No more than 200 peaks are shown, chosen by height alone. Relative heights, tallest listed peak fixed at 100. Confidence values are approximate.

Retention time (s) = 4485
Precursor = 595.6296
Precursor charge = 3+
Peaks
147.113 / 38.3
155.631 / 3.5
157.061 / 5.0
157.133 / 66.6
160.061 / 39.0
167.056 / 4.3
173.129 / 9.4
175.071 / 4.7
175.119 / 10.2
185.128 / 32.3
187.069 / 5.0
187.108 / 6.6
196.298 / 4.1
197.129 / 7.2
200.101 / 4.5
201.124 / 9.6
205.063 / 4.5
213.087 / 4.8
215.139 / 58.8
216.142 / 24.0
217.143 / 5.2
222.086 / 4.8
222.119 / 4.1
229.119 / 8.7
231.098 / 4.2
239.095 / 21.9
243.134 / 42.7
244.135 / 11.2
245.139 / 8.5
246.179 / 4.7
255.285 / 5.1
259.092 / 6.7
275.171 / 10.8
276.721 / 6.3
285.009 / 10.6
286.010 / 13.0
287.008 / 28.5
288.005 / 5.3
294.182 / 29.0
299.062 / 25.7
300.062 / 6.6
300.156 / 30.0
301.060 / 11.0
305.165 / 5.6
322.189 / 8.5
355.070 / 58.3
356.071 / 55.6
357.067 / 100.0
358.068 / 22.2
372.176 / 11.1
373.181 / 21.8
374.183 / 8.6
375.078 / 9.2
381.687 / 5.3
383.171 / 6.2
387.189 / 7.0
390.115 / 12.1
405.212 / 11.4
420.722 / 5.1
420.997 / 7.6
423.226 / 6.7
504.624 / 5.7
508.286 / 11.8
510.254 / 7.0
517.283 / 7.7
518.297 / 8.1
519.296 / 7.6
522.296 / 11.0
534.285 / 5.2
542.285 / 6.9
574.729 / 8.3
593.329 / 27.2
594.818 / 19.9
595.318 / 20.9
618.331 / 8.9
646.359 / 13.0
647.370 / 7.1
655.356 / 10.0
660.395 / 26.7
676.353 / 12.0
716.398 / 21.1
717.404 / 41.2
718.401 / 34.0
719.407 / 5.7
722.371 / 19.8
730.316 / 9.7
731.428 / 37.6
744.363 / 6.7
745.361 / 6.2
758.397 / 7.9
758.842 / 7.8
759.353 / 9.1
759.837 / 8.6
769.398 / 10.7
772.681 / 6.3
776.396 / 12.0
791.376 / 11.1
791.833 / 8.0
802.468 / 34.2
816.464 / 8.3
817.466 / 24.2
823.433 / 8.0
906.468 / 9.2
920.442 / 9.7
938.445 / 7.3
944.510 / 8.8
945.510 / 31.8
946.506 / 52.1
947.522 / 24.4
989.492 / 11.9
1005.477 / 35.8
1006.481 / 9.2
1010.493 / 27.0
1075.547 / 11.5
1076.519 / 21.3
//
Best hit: KLSGMTGTADTEAVEFK (high, 90%)
Precursor mass error: +0.4 ppm
Matched intensity: 11%
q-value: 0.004
Species: Bdellovibrio bacteriovorus
Cleavage: one end was not made by the enzyme
Residues the ladder does not order: K1-M5, G7-T8
Matched peaks: 147.113 -> y1, 294.182 -> y2, 593.329 -> y5, 722.371 -> y6, 776.396 -> b8, 405.212 -> y3-H2O, 522.296 -> y4, 920.442 -> y8-H2O, 618.331 -> b6, 823.433 -> y7, 758.397 -> b8-H2O, 517.283 -> b5, 938.445 -> y8, 423.226 -> y3

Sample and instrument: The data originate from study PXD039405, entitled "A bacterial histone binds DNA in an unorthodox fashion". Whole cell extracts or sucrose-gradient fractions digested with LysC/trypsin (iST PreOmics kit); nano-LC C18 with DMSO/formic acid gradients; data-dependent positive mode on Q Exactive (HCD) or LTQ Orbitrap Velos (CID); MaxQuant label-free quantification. Sample details: organism: Bdellovibrio bacteriovorus; material: cells; extract: whole cell extract; method: Q Exactive, HCD, 120 min gradient. Protein cleavage by trypsin. Precursors were fragmented using HCD.